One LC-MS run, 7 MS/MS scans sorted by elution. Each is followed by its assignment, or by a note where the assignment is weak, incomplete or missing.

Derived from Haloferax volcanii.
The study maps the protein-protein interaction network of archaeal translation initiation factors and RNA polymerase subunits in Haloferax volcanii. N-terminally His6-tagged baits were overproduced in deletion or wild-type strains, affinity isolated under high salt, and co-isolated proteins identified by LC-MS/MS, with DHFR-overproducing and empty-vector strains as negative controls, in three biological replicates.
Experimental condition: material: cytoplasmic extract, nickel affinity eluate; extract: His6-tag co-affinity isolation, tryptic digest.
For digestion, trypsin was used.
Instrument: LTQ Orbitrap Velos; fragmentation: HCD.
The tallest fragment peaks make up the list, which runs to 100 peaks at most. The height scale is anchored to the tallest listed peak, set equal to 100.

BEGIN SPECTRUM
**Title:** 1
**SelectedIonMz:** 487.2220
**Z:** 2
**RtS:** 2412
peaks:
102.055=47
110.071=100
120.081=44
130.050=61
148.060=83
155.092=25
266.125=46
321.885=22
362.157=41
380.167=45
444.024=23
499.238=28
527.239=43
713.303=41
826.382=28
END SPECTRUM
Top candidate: HQNFEGLE (confidence 90%)
Formula: C42H60N12O15
Monoisotopic mass: 972.4301 Da
Intensity explained: 90%
Order not shown by the fragments: H1-Q2, E5-G6
Labelled peaks: {"y1 +E": 148.060, "b2 +HQ": 266.125, "b3 +N": 380.167, "b4 +F": 527.239, "b6 +EG": 713.303, "b7 +L": 826.382, "y1-H2O": 130.050, "b3-H2O": 362.157, "a4": 499.238, "imm. E": 102.055, "imm. H": 110.071, "imm. F": 120.081}

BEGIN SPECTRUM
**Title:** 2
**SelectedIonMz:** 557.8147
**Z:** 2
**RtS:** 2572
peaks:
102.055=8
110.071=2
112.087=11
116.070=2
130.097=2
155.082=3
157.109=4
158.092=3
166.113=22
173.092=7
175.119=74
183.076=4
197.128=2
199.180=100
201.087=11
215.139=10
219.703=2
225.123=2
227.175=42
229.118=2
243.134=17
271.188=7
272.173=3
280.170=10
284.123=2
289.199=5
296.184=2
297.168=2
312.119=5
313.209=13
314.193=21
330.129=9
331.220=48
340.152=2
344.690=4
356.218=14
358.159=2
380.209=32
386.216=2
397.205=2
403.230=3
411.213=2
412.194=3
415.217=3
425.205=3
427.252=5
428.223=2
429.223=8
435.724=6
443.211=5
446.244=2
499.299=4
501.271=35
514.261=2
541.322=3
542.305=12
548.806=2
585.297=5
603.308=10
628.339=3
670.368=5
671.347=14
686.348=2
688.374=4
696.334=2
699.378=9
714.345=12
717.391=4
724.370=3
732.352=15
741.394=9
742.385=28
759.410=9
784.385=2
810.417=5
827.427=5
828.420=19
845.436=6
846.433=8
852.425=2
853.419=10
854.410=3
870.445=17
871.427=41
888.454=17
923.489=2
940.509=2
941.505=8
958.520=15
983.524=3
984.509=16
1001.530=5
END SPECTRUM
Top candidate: LLEAELDRR (confidence 99%)
Formula: C47H83N15O16
Monoisotopic mass: 1113.6142 Da
Intensity explained: 76%
Order not shown by the fragments: none
Labelled peaks: {"y1 +R": 175.119, "y2 +R": 331.220, "y3 +D": 446.244, "y4^2 +L": 280.170, "y5 +E": 688.374, "y5^2": 344.690, "y6 +A": 759.410, "y6^2": 380.209, "y7 +E": 888.454, "y8 +L": 1001.530, "y8^2": 501.271, "b2 +LL": 227.175, "b3 +E": 356.218, "b4 +A": 427.252, "b8": 940.509, "y1-H2O": 157.109, "y1-NH3": 158.092, "y2-H2O": 313.209, "y2-NH3": 314.193, "y3-NH3": 429.223, "y4-H2O": 541.322, "y4-NH3": 542.305, "y5-H2O": 670.368, "y5-NH3": 671.347, "y6-H2O": 741.394, "y6-NH3": 742.385, "y7-H2O": 870.445, "y7-NH3": 871.427, "y7-H2O^2": 435.724, "y8-H2O": 983.524, "y8-NH3": 984.509, "b8-NH3": 923.489, "a2": 199.180, "p-H2O^2": 548.806, "EA-CO internal": 173.092, "EA-H2O internal": 183.076, "EA internal": 201.087, "LE-CO internal": 215.139, "LE-H2O internal": 225.123, "LD internal": 229.118, "LE internal": 243.134, "EAE-H2O internal": 312.119, "EAE internal": 330.129, "ELD-H2O internal": 340.152, "ELD internal": 358.159, "LEAE internal": 443.211, "ELDR internal": 514.261, "imm. E": 102.055, "imm. R-NH3": 112.087}

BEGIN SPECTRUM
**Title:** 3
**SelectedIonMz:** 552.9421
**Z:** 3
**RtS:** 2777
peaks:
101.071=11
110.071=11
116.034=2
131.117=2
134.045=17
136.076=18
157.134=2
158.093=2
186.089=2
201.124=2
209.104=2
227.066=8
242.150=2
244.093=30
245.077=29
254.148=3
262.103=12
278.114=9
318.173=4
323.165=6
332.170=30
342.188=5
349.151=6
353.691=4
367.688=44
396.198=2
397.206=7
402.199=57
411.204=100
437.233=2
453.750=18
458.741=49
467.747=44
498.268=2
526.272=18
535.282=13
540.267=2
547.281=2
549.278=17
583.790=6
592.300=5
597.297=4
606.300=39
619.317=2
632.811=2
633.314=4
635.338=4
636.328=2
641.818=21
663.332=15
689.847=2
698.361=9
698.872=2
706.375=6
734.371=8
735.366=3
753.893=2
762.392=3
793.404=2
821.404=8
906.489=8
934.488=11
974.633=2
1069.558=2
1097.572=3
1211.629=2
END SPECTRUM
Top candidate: none found

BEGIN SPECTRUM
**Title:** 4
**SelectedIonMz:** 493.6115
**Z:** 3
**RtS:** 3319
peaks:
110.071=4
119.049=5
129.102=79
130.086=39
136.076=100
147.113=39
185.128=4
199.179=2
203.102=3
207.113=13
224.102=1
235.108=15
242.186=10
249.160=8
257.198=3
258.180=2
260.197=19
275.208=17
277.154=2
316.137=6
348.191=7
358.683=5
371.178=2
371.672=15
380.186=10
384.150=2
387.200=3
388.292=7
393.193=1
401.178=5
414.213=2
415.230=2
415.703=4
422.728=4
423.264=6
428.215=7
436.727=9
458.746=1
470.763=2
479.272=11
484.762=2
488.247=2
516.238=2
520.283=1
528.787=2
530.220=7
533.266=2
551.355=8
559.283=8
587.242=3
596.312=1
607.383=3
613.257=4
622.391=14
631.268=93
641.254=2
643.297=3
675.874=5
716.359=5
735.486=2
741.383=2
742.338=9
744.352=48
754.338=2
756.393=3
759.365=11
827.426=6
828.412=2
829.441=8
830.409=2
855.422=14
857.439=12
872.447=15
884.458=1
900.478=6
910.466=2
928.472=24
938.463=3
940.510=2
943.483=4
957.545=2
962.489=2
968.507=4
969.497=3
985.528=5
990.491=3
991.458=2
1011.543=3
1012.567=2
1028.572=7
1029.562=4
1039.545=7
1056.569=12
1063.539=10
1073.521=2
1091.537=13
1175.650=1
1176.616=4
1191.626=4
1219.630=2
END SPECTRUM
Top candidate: TEREDLIAYLKK (confidence 99%)
Formula: C66H111N17O21
Monoisotopic mass: 1477.8140 Da
Intensity explained: 68%
Order not shown by the fragments: T1-R3
Labelled peaks: {"y1 +K": 147.113, "y2 +K": 275.208, "y3 +L": 388.292, "y4 +Y": 551.355, "y5 +A": 622.391, "b3 +TER": 387.200, "b4 +E": 516.238, "b5 +D": 631.268, "b5^2": 316.137, "b6 +L": 744.352, "b7 +I": 857.439, "b8 +A": 928.472, "b9 +Y": 1091.537, "y1-H2O": 129.102, "y1-NH3": 130.086, "y2-H2O": 257.198, "y2-NH3": 258.180, "b5-H2O": 613.257, "b8-H2O": 910.466, "b9-H2O": 1073.521, "a2": 203.102, "a4": 488.247, "a6": 716.359, "a7": 829.441, "a8": 900.478, "a9": 1063.539, "IA internal": 185.128, "AY-CO internal": 207.113, "AY internal": 235.108, "LK internal": 242.186, "YL-CO internal": 249.160, "YL internal": 277.154, "IAY internal": 348.191, "RED internal": 401.178, "ERED internal": 530.220, "imm. Y": 136.076}

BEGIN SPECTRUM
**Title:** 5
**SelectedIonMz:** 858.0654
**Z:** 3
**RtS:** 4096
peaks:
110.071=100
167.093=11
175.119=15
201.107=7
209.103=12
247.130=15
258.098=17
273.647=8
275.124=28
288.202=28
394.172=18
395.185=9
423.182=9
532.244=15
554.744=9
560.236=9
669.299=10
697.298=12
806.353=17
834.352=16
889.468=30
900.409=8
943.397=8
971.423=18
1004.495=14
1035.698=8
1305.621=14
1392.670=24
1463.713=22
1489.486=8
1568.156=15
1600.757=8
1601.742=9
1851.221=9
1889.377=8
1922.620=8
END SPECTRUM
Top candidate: none found

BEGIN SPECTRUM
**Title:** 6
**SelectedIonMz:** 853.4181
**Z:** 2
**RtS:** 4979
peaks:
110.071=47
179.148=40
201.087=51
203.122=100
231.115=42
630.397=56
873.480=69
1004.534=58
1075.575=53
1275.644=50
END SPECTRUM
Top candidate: MVAEAEAMGADAVVSVR (confidence 90%)
Formula: C70H120N20O25S2
Monoisotopic mass: 1704.8175 Da
Intensity explained: 85%
Order not shown by the fragments: M1-V2, A3-E4, A5-E6, G9-D11, A12-R17
Labelled peaks: {"y6": 630.397, "y9 +GAD": 873.480, "y10 +M": 1004.534, "y11 +A": 1075.575, "y13 +AE": 1275.644, "b2 +MV": 231.115, "a2": 203.122, "AE internal": 201.087}

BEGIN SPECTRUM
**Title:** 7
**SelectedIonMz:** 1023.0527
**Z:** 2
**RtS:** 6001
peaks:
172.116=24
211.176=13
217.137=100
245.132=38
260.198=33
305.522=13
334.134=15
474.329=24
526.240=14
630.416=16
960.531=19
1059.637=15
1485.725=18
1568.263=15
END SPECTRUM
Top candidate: MLVDSGGQVVVTNDGVTILK (confidence 90%)
Formula: C88H153N23O30S
Monoisotopic mass: 2044.0874 Da
Intensity explained: 64%
Order not shown by the fragments: M1-L2, V3-V11, T12-D14, G15-V16, T17-I18, L19-K20
Labelled peaks: {"y2 +LK": 260.198, "y4 +TI": 474.329, "y6 +GV": 630.416, "y9 +TND": 960.531, "b2 +ML": 245.132, "a2": 217.137}